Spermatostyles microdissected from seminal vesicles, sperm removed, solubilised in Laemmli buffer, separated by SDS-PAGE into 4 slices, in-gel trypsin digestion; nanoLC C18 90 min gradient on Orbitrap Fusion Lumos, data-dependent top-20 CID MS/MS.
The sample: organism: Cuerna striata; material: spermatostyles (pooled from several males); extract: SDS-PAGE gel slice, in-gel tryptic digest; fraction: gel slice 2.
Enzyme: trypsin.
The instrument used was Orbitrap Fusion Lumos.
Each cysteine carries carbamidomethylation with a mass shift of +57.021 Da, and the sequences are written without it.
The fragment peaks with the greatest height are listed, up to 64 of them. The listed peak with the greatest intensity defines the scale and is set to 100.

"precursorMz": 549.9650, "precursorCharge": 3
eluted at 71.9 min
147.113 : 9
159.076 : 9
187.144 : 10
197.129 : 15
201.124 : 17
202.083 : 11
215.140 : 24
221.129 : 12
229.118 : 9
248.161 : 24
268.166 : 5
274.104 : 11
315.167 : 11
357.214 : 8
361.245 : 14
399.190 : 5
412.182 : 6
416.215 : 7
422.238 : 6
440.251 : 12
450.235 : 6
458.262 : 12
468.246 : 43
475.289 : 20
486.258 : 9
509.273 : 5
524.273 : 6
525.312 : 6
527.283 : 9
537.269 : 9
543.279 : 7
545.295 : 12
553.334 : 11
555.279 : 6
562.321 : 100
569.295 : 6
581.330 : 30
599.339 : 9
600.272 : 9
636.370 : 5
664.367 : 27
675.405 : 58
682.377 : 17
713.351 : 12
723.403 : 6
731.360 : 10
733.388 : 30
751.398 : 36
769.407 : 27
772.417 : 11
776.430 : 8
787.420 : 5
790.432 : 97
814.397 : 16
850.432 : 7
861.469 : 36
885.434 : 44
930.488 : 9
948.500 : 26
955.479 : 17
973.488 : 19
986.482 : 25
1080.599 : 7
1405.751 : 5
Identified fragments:
y1 147.113
int SA 159.076
int LS 201.124
int SN 202.083
a2 215.140
int DL 229.118
y2 248.161
int SAD 274.104
int LSN 315.167
int IKD 357.214
y3 361.245
int SNLT 416.215
y4-NH3 458.262
b4-H2O 468.246
y4 475.289
b4 486.258
y5-NH3 545.295
y5 562.321
b5-H2O 581.330
b5 599.339
y6 675.405
b6-H2O 682.377
b14^2+ 751.398
b7-H2O 769.407
y7-H2O 772.417
b7 787.420
y7 790.432
y8 861.469
y9-H2O 930.488
y9 948.500
b9-H2O 955.479
b9 973.488
y13 1405.751
Best hit: EIKDLTSADLSNLTK (confident, 99%)
PTMs: none
Molecular formula: C70H122N18O27
Calculated mass: 1646.8727 Da
Share of listed intensity explained: 68%
Bonds covered: 12 of 14
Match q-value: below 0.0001
Protein: Cytosol aminopeptidase domain-containing protein (g.36720, A0A1B6EUW7)
Residues: 272-286
Residues whose order the peaks leave open: E1-I2, K3-D4
Probable second peptide in the scan: ITATLMMYR/2 at m/z 550.29, with y5 713.351, y6 814.397, y7 885.434, y8 986.482